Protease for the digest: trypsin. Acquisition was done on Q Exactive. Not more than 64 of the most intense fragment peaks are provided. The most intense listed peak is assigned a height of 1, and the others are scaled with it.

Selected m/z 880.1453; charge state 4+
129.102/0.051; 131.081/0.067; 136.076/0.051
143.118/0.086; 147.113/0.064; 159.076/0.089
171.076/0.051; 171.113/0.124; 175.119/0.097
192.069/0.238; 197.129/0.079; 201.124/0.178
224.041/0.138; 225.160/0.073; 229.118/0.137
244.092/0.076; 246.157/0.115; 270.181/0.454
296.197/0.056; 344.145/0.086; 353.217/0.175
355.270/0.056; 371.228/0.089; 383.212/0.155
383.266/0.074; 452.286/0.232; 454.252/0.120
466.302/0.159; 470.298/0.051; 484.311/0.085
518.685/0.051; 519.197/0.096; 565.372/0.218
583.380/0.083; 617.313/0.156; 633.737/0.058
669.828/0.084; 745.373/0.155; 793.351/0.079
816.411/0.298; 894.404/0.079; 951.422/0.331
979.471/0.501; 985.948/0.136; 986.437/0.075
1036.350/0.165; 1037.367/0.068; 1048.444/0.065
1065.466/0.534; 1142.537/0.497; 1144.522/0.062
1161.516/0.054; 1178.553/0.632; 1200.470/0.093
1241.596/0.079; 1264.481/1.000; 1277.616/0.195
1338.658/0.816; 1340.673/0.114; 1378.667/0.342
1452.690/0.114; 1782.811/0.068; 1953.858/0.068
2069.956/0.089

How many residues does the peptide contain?
31 amino acid residues.

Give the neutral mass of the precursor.
3516.552 Da, found by subtracting 1.00728 from the m/z and multiplying the difference by 4.

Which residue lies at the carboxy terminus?
Arginine, written R.

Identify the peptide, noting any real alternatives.
SADTHM[+15.9949]DFDLDLAVSTSNENPVYYAQYAHAR
Confidence: very high
Also possible: none in contention

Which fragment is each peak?
131.081 a2+
136.076 imm(Y)
143.118 int AV-CO
159.076 b2+
171.113 int AV
175.119 y1+
197.129 int PV
201.124 int DL-CO
229.118 int DL
244.092 int NE
246.157 y2+
344.145 int DLD
371.228 int LAVS
383.212 y3+
454.252 y4+
518.685 b9++
617.313 y5+
669.828 y11++
745.373 y6+
816.411 y7+
979.471 y8+
985.948 y17++
1036.350 b9+
1142.537 y9+
1200.470 b11-CH4SO+
1241.596 y10+
1264.481 b11+
1338.658 y11+
1452.690 y12+
1782.811 y15+
1953.858 y17-NH3+
2069.956 y18+

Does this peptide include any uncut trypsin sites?
Missed cleavages: none.

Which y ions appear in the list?
y1, y2, y3, y4, y5, y6, y7, y8, y9, y10, y11, y12, y15, y17 and y18.

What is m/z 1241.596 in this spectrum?
m/z 1241.596 is labelled y10+, which refers to the last 10 residues (VYYAQYAHAR), charge 1+.